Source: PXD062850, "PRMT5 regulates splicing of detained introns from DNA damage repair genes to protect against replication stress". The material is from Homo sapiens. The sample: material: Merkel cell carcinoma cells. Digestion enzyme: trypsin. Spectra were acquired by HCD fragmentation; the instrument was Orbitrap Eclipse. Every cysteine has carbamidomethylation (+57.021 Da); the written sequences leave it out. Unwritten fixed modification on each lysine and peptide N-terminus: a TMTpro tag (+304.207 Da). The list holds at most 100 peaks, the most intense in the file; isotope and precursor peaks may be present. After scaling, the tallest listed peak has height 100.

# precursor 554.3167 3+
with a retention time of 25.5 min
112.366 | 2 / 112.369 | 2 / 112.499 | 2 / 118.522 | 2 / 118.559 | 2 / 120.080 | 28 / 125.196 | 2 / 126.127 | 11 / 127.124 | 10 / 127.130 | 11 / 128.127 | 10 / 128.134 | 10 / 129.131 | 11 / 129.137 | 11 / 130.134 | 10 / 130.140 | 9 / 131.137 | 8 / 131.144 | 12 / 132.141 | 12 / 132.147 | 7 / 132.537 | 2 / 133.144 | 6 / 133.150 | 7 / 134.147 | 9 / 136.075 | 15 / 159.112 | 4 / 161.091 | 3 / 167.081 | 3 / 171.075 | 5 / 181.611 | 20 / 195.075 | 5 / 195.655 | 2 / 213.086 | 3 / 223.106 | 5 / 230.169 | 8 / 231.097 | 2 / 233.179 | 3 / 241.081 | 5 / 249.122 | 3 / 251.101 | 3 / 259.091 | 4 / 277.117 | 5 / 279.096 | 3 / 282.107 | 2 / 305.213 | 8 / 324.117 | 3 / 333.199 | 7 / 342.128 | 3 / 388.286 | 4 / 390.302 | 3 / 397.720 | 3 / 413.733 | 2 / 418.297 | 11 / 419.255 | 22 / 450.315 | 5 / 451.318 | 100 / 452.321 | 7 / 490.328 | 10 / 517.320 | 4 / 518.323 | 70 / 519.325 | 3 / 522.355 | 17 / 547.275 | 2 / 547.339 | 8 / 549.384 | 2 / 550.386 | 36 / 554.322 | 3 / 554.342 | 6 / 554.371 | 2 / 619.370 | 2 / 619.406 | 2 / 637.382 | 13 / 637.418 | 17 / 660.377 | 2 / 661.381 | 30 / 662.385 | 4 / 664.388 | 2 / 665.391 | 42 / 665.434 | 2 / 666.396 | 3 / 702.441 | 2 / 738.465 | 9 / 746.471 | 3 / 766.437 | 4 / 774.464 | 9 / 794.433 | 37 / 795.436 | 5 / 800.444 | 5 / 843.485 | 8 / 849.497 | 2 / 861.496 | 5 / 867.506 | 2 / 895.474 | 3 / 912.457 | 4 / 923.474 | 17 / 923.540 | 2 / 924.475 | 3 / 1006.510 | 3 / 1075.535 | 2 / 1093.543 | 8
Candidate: NVFEETSVK, almost certain, 99%
Modifications: only the fixed ones
Molecular formula: C62[13C]14H123N13[15N]4O23
Mass error: -2.8 ppm
Explained intensity: 69%
From protein: Epidermal growth factor receptor substrate 15 (EPS15, P42566)
Location: 755-763
Taxon: Homo sapiens
Observed mass: 1659.928 Da
Stretches of unproven order: none
Fragment assignments: 120.080 (F immonium) | 126.127 (tag reporter) | 127.124 (tag reporter) | 127.130 (tag reporter) | 128.127 (tag reporter) | 128.134 (tag reporter) | 129.131 (tag reporter) | 129.137 (tag reporter) | 130.134 (tag reporter) | 130.140 (tag reporter) | 131.137 (tag reporter) | 131.144 (tag reporter) | 132.141 (tag reporter) | 132.147 (tag reporter) | 133.144 (tag reporter) | 133.150 (tag reporter) | 134.147 (tag reporter) | 213.086 (ET-H2O internal) | 231.097 (ET internal) | 241.081 (EE-H2O internal) | 249.122 (FE-CO internal) | 259.091 (EE internal) | 277.117 (FE internal) | 305.213 (cleaved tag) | 419.255 (b1+) | 451.318 (y1+) | 452.321 (y1+ isotope) | 490.328 (a2+) | 518.323 (b2+) | 519.325 (b2+ isotope) | 550.386 (y2+) | 619.406 (y3-H2O+) | 637.418 (y3+) | 665.391 (b3+) | 666.396 (b3+ isotope) | 738.465 (y4+) | 766.437 (a4+) | 794.433 (b4+) | 795.436 (b4+ isotope) | 849.497 (y5-H2O+) | 867.506 (y5+) | 895.474 (a5+) | 923.474 (b5+) | 924.475 (b5+ isotope) | 1006.510 (b6-H2O+) | 1093.543 (b7-H2O+)